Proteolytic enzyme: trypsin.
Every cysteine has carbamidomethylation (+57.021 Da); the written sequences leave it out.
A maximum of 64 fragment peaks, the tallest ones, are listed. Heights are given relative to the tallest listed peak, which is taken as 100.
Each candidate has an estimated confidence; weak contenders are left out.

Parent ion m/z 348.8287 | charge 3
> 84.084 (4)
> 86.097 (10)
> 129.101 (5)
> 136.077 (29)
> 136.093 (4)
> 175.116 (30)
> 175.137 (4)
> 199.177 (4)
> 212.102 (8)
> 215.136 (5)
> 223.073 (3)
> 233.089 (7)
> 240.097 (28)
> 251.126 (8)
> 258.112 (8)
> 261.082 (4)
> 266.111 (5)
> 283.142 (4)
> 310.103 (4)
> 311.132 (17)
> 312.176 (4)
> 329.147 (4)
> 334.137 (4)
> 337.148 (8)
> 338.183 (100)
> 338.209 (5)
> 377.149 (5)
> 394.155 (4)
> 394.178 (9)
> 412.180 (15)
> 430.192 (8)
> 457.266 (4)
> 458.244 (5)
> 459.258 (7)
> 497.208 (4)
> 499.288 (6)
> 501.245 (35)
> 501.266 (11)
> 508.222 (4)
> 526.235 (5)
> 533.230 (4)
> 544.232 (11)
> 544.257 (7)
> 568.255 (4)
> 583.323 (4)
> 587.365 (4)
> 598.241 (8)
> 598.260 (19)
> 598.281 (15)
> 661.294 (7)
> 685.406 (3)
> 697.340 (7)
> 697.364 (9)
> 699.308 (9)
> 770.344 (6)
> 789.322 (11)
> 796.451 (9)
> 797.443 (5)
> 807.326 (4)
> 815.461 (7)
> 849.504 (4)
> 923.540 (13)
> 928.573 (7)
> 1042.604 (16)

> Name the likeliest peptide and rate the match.
EQATNYYR
Conf.: 99%
Other candidates: none close

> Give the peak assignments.
136.077 is imm Y, 175.116 is y1, 240.097 is b2-H2O, 251.126 is y3²⁺, 258.112 is b2, 311.132 is b3-H2O, 329.147 is b3, 338.183 is y2, 412.180 is b4-H2O, 430.192 is b4, 501.245 is y3, 526.235 is b5-H2O, 544.232 is b5, 598.260 is y4-NH3, 699.308 is y5-NH3, 770.344 is y6-NH3

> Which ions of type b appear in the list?
b2, b3, b4 and b5.

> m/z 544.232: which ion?
The ion b5 gives the peak at m/z 544.232; it corresponds to the first 5 residues (EQATN), charge 1+.

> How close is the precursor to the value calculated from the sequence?
Against the calculated m/z of 348.8297, the error is -2.8 ppm.

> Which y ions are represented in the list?
y1, y2 and y3.